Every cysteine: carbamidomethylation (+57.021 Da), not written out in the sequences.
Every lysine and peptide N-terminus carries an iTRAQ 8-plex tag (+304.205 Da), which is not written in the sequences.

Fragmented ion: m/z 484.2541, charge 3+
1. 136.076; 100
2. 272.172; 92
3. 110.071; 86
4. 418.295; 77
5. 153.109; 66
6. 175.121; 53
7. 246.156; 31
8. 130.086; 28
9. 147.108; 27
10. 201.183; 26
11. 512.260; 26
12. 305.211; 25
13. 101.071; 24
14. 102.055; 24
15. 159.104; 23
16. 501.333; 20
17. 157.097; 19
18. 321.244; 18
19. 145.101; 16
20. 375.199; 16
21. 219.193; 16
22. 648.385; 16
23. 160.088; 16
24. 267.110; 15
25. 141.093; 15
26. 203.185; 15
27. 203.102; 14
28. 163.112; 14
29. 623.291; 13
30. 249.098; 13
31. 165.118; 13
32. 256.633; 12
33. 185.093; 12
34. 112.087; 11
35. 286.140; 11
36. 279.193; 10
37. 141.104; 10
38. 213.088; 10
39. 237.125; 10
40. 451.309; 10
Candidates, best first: {"ITEYQHEAR": "99%"}
PTMs: only the fixed ones
Calculated monoisotopic mass: 1449.7519 Da
Share of listed intensity explained: 53%
Bonds covered: 6 of 8
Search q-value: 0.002
Precursor neutral mass: 1449.740 Da
Stretches of unproven order: T2-E3, Y4-Q5
Matched peaks: 101.071 immonium Q | 102.055 immonium E | 110.071 immonium H | 112.087 immonium R-NH3 | 136.076 immonium Y | 175.121 y1 | 246.156 y2 | 249.098 int. HE-H2O | 256.633 y4 2+ | 267.110 int. HE | 305.211 cleaved tag | 375.199 y3 | 418.295 b1 | 501.333 b2-H2O | 512.260 y4 | 623.291 y5-NH3 | 648.385 b3

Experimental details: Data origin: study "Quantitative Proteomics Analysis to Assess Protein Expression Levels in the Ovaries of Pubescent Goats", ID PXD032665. The origin of the sample is Capra hircus. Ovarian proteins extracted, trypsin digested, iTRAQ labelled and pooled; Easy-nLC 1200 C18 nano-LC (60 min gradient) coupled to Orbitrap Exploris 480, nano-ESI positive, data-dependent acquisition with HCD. Sample conditions: strain: Anhui white goat; material: ovary; itraq mix: prepubertal and pubertal ovaries. Digestion enzyme: trypsin.